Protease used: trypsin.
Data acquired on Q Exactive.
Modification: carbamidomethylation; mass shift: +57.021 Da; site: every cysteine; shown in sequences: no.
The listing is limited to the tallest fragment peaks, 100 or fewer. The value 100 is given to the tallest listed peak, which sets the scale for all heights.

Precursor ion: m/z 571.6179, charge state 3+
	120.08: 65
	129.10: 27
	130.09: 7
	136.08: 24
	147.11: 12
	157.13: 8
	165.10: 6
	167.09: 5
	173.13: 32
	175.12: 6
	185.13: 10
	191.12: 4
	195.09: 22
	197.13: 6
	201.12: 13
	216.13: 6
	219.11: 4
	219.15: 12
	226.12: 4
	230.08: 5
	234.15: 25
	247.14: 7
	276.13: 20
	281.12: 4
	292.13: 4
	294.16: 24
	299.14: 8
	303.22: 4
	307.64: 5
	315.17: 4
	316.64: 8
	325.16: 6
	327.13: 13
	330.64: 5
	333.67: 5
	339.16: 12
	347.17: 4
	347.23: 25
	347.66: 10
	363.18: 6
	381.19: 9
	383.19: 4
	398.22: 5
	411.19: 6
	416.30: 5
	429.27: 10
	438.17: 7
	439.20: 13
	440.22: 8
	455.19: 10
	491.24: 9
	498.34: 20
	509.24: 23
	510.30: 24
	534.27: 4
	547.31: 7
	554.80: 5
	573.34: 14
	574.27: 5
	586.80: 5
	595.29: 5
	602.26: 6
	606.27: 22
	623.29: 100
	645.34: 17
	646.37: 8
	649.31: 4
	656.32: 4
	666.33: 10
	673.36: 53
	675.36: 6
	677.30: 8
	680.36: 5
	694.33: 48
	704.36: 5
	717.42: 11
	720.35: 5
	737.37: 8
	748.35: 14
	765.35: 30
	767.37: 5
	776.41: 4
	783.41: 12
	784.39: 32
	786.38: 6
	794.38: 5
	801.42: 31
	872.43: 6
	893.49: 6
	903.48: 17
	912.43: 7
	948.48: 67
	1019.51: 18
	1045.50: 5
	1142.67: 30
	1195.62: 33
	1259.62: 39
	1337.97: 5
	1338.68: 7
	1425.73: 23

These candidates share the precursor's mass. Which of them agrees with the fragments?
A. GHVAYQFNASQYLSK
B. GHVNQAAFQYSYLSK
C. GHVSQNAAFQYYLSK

C
Series b and y, matched ions: 7 for A, 6 for B and 18 for C.

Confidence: 99%
Annotation: immonium F at 120.08, y1-H2O+ at 129.10, y1-NH3+ at 130.09, immonium Y at 136.08, y1+ at 147.11, a2+ at 167.09, int(LS-CO) at 173.13, int(AF-CO) at 191.12, b2+ at 195.09, int(LS) at 201.12, y2-H2O+ at 216.13, int(AF) at 219.11, y2+ at 234.15, int(FQ) at 276.13, int(QY) at 292.13, b3+ at 294.16, int(YY-CO) at 299.14, int(VSQ) at 315.17, int(YY) at 327.13, b7-NH3++ at 339.16, int(AFQ) at 347.17, y3+ at 347.23, b7++ at 347.66, b4-H2O+ at 363.18, b4+ at 381.19, b8++ at 383.19, int(FQY) at 439.20, int(YYL) at 440.22, int(QYY) at 455.19, b5-H2O+ at 491.24, b5+ at 509.24, y4+ at 510.30, int(FQYY) at 602.26, b6-NH3+ at 606.27, b6+ at 623.29, y5-NH3+ at 656.32, y5+ at 673.36, b7-NH3+ at 677.30, b7+ at 694.33, a8+ at 737.37, b8-NH3+ at 748.35, b8+ at 765.35, y6-H2O+ at 783.41, y6-NH3+ at 784.39, y6+ at 801.42, b9+ at 912.43, y7+ at 948.48, y8+ at 1019.51